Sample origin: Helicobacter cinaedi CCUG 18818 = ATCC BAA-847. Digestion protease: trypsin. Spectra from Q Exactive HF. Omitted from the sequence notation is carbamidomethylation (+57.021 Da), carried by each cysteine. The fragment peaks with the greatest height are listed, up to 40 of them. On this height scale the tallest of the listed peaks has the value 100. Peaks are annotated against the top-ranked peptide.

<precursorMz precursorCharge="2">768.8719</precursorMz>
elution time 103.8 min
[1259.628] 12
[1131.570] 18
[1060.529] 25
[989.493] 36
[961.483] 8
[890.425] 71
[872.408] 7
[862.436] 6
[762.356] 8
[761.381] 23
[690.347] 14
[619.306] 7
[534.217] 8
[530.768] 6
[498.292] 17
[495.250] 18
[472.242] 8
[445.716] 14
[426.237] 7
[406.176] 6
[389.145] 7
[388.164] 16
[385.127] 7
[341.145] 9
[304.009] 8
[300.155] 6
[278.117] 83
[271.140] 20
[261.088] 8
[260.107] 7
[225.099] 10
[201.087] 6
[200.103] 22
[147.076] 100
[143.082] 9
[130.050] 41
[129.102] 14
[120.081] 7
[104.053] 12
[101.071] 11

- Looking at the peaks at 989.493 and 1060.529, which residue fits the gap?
  The step is 71.036; alanine (A) has residue mass 71.037 and matches it.

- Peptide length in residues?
  Number of residues: 14.

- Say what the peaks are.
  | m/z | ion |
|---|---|
| 101.07 | imm. Q |
| 104.05 | imm. M |
| 120.08 | imm. F |
| 130.05 | y1-NH3 |
| 143.08 | internal-AA |
| 147.08 | y1 |
| 200.10 | internal-AQ |
| 201.09 | internal-AE |
| 260.11 | y2-H2O |
| 261.09 | y2-NH3 |
| 271.14 | internal-AAQ |
| 278.12 | y2 |
| 300.16 | internal-AEV |
| 388.16 | y3-H2O |
| 389.15 | y3-NH3 |
| 406.18 | y3 |
| 445.72 | b8^2 |
| 472.24 | b4 |
| 495.25 | b9^2 |
| 530.77 | b10^2 |
| 619.31 | b5 |
| 690.35 | b6 |
| 761.38 | b7 |
| 862.44 | a8 |
| 872.41 | b8-H2O |
| 890.43 | b8 |
| 989.49 | b9 |
| 1060.53 | b10 |
| 1131.57 | b11 |
| 1259.63 | b12 |

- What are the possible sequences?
  1) KVEDFAAEVAAQMQ 99%